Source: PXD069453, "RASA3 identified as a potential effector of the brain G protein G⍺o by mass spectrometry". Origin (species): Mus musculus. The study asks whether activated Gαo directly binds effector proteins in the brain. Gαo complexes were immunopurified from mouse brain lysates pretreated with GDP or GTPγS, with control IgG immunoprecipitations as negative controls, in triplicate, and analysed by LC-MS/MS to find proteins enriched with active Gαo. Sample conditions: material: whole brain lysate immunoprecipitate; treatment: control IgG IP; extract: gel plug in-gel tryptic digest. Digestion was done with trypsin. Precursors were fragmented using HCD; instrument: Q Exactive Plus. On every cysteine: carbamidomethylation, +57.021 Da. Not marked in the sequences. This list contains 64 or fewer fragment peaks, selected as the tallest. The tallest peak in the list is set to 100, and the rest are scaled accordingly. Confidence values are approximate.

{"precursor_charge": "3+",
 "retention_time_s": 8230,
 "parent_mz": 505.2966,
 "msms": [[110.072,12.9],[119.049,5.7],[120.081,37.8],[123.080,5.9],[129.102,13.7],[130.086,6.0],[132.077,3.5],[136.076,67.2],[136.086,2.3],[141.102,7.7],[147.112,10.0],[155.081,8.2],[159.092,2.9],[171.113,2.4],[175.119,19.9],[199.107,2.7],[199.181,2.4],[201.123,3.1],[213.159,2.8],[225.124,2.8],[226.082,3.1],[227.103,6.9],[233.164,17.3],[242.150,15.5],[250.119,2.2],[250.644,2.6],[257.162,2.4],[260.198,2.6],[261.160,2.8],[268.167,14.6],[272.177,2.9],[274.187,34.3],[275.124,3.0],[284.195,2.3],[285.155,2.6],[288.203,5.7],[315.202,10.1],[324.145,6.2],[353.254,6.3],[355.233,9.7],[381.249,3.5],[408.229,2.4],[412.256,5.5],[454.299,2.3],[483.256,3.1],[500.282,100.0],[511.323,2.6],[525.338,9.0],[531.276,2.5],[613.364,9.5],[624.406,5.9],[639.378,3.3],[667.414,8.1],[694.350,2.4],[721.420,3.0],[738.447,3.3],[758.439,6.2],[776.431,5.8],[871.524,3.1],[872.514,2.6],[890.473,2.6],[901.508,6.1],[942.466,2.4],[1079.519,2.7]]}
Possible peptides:
1. IQLVAVNYIPEVR | high, 99%
Modifications: none
Calculated monoisotopic mass: 1512.8664 Da
Matched intensity: 58%
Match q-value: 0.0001
Protein's organism: Mus musculus
Observed mass: 1512.868 Da
Order not shown by the fragments: I1-Q2, P10-E11
Peak identities:
136.076: immonium Y
171.113: internal VA
175.119: y(1)
199.107: internal PE-CO
213.159: internal LV
225.124: b(2)-NH3
227.103: internal PE
242.150: b(2)
250.644: y(4)²⁺
257.162: y(2)-NH3
274.187: y(2)
284.195: internal LVA
285.155: internal AVN
355.233: b(3)
412.256: internal QLVA
454.299: b(4)
483.256: y(4)-NH3
500.282: y(4)
525.338: b(5)
613.364: y(5)
624.406: b(6)
721.420: b(7)-NH3
738.447: b(7)
776.431: y(6)
890.473: y(7)
901.508: b(8)